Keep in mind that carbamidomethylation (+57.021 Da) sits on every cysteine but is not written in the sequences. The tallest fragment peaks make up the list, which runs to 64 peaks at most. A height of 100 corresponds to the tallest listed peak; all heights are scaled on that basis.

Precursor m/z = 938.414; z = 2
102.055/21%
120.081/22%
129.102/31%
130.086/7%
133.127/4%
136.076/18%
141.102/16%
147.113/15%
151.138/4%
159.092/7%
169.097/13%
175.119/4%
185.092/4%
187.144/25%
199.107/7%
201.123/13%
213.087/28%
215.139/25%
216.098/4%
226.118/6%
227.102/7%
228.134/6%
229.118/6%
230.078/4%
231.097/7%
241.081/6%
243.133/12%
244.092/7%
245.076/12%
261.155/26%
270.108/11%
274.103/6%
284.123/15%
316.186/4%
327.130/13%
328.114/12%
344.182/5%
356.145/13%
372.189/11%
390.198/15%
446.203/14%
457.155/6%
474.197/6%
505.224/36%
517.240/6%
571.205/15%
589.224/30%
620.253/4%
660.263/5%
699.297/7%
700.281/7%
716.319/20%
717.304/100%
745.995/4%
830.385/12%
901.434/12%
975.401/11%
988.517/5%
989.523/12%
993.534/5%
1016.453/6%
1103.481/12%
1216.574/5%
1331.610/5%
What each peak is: 147.113 -> y1+ | 261.155 -> y2+ | 390.198 -> y3+ | 505.224 -> y4+ | 620.253 -> y5+ | 717.304 -> y6+ | 830.385 -> y7+ | 901.434 -> y8+ | 1016.453 -> y9+ | 1103.481 -> y10+ | 1216.574 -> y11+ | 169.097 -> b2+ | 284.123 -> b3+ | 660.263 -> b7+ | 975.401 -> b10+ | 129.102 -> y1-H2O+ | 130.086 -> y1-NH3+ | 372.189 -> y3-H2O+ | 699.297 -> y6-H2O+ | 700.281 -> y6-NH3+ | 141.102 -> a2+ | 185.092 -> int. PD-CO | 201.123 -> int. LS | 213.087 -> int. PD | 216.098 -> int. EN-CO | 229.118 -> int. DL | 230.078 -> int. DGG | 244.092 -> int. EN | 245.076 -> int. N[Deamidated]E | 270.108 -> int. PDG | 274.103 -> int. SDA | 327.130 -> int. PDGG | 328.114 -> int. PDN[Deamidated] | 457.155 -> int. PDN[Deamidated]E | 474.197 -> int. PDGGF | 589.224 -> int. PDGGFD | 102.055 -> Imm-E | 120.081 -> Imm-F
Best match: APDGGFDLSDALPDN[Deamidated]ENK
Confidence: high
Modifications: deamidation on N15; Calculated mass: 1874.8170 Da; Organism: Homo sapiens; Neutral mass: 1874.813 Da; Order taken from the database: A1-P2, G4-D7

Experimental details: Species: Homo sapiens. Conditions of this sample: material: T lymphocyte nuclei; extract: TiO2 phosphopeptide enrichment; silac mix: resting vs IL-2 stimulated 5 min. Peptides were fragmented with HCD.